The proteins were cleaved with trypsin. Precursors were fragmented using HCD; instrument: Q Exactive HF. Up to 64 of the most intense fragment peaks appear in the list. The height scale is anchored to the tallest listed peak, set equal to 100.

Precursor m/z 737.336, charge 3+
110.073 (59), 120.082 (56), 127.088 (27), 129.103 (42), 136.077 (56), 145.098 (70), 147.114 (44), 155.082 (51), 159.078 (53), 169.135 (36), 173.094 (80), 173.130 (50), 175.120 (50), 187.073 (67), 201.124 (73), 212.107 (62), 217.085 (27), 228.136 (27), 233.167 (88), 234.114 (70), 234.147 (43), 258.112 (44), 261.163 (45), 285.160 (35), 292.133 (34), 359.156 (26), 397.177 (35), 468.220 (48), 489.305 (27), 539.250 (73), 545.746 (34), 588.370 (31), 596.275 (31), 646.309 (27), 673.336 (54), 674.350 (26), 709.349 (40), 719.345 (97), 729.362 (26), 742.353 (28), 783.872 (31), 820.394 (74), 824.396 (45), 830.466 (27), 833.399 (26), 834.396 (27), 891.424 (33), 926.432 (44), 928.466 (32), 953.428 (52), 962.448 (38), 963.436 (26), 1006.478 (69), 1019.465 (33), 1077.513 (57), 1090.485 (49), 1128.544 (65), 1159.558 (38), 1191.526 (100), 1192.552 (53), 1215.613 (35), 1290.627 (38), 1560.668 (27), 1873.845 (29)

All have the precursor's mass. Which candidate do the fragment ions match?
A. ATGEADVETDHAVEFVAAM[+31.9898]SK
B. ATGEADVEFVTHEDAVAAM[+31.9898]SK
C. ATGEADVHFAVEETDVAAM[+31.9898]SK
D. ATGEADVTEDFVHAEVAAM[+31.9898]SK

B, sequence ATGEADVEFVTHEDAVAAM[+31.9898]SK. The matched b and y ions number 12 for A, 19 for B, 11 for C and 11 for D.

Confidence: very likely
Assigned peaks: 110.073: imm H; 120.082: imm F; 129.103: y1-H2O; 145.098: a2; 147.114: y1; 155.082: b2-H2O; 159.078: internal TG; 173.094: b2; 173.130: internal VT-CO; 187.073: internal GE; 201.124: internal VT; 212.107: b3-H2O; 234.147: y2; 258.112: internal GEA; 359.156: b4; 397.177: y3; 468.220: y4; 539.250: y5; 545.746: y10^2; 596.275: y11^2; 709.349: y7; 719.345: y13^2; 783.872: y14^2; 824.396: y8; 833.399: y15^2; 926.432: y17^2; 953.428: y9; 1019.465: b10; 1090.485: y10; 1191.526: y11; 1290.627: y12